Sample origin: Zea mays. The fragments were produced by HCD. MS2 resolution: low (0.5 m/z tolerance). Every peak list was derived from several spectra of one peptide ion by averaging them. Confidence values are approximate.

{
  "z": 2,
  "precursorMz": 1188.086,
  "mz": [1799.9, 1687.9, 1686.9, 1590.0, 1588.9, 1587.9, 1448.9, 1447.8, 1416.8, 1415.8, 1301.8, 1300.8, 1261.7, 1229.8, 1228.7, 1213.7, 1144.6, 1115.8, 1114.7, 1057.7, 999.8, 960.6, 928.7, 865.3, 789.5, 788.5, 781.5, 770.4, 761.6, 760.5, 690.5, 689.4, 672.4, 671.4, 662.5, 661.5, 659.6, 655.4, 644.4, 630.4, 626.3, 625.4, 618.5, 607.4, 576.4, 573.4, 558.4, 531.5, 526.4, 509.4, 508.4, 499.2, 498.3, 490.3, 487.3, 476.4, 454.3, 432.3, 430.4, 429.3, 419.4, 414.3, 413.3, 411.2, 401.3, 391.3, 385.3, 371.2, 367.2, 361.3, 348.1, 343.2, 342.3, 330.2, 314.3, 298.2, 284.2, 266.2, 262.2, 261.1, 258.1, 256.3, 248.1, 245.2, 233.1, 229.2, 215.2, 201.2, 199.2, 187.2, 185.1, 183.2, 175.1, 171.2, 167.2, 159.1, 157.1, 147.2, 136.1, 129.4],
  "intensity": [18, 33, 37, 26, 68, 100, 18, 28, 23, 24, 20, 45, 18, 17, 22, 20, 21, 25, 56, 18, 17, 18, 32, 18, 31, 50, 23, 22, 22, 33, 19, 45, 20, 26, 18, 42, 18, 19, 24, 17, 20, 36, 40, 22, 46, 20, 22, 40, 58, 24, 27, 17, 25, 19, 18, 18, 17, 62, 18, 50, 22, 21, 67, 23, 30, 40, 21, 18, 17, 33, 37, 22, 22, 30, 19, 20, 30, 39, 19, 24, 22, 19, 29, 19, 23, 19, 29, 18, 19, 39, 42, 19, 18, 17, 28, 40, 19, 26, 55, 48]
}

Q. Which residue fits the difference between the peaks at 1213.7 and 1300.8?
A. The two peaks differ by 87.1; this matches serine (S), residue mass 87.0.

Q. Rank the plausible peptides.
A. YPSVELVGDDSVGEFYSVALTK
P(correct): 99%
Could also be: n/a

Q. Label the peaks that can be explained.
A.
- y(15), 1587.9
- y(15) isotope, 1588.9
- y(4), 432.3
- y(10), 1114.7
- b(4)-H2O, 429.3
- b(7), 788.5
- b(5), 576.4
- y(12), 1300.8
- b(6), 689.4
- a(6), 661.5
- y(5), 531.5
- y(6), 618.5
- y(16), 1686.9
- b(3), 348.1
- a(7), 760.5
- y(16) isotope, 1687.9
- y(3), 361.3
- y(8), 928.7
- b(7) isotope, 789.5
- b(3)-H2O, 330.2
- y(2), 248.1
- b(14), 1447.8
- b(6)-H2O, 671.4
- y(1), 147.2
- y(10) isotope, 1115.8
- y(13), 1415.8
- b(2), 261.1
- y(13) isotope, 1416.8
- y(7), 781.5
- a(2), 233.1
- a(4), 419.4
- y(11)++, 607.4
- b(5)-H2O, 558.4
- b(7)-H2O, 770.4
- b(11)-H2O, 1144.6
- y(12) isotope, 1301.8
- y(11), 1213.7
- b(6) isotope, 690.5
- y(9), 1057.7
- y(17), 1799.9
- b(9), 960.6
- b(12), 1261.7
- b(4)-H2O isotope, 430.4
- b(14) isotope, 1448.9

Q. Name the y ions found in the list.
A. y1, y2, y3, y4, y5, y6, y7, y8, y9, y10, y11, y12, y13, y15, y16 and y17.

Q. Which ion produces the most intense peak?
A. That peak, m/z 1587.9, is y(15): the last 15 residues (GDDSVGEFYSVALTK), charge 1+.

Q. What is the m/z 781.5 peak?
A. Peak m/z 781.5 -> y(7): the last 7 residues (YSVALTK), charge 1+.

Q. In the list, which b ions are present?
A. b2, b3, b5, b6, b7, b9, b12 and b14.